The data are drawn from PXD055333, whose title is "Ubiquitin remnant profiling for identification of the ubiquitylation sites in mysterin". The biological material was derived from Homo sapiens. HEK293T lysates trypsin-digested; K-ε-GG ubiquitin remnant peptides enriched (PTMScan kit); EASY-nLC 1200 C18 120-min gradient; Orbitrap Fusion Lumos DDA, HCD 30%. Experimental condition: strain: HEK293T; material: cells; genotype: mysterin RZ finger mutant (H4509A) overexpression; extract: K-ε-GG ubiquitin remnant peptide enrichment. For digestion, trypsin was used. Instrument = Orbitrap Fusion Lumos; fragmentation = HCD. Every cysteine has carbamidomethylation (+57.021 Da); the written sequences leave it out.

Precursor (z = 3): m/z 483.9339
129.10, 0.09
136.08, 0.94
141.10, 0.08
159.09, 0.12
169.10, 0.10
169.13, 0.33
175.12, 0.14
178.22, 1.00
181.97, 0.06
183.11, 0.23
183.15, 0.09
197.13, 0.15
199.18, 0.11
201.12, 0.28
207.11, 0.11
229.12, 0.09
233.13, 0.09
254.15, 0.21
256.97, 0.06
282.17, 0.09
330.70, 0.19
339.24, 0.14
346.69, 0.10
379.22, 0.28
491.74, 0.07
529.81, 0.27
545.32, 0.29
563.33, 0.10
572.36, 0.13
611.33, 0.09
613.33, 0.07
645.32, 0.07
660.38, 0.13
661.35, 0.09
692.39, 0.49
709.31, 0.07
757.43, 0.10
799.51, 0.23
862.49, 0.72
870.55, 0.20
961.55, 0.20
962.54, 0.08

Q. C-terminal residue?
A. Arginine, symbol R.

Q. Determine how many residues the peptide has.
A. 11 amino acid residues.

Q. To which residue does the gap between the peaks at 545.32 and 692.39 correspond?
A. The step is 147.07; phenylalanine (F) has residue mass 147.07 and matches it.

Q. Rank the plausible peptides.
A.
* EVYPVGIFQK[GG]R 0.99

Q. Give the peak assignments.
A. {"136.08": "Y immonium", "169.13": "PV-CO internal", "175.12": "y1", "197.13": "PV internal", "201.12": "a2", "229.12": "b2", "254.15": "PVG internal", "346.69": "y4^2", "529.81": "y8^2", "545.32": "y3", "611.33": "y9^2", "645.32": "b6", "692.39": "y4", "862.49": "y6", "961.55": "y7"}